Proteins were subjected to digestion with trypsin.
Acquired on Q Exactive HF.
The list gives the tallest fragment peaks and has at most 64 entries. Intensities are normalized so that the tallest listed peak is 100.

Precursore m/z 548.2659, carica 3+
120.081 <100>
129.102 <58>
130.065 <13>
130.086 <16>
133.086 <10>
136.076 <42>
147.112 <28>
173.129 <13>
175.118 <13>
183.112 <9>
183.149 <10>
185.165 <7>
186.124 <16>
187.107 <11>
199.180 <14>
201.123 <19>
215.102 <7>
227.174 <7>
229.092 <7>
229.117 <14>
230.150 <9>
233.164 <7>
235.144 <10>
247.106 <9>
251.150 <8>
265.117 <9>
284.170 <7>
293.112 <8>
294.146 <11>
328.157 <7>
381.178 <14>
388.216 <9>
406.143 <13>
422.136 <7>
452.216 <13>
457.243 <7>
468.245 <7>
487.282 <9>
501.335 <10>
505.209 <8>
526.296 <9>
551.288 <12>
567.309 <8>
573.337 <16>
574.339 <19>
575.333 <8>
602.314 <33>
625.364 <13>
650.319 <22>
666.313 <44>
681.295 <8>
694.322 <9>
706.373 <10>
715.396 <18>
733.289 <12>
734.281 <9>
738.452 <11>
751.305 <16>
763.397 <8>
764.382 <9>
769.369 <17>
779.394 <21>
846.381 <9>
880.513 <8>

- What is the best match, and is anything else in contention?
  EYMVNNLIDVASM[Oxidation]K
Certainty: near certain, 99%

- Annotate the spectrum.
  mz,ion
129.10,y1-H2O
666.31,y6
136.08,immonium Y
602.31,y6-CH4SO
147.11,y1
779.39,y7
715.40,y7-CH4SO
130.09,y1-NH3
751.31,b6
381.18,y3
452.22,y4
406.14,b3-H2O
551.29,y5
733.29,b6-H2O
294.15,y2
388.22,y4-CH4SO
846.38,b7-H2O
230.15,y2-CH4SO
265.12,a2
487.28,y5-CH4SO
734.28,b6-NH3
505.21,b4-H2O
293.11,b2

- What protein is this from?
  Uncharacterized protein (A0A7M7TCF4), residues 487 to 500.

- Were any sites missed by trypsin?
  None were missed.

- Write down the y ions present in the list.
  y1, y2, y3, y4, y5, y6 and y7.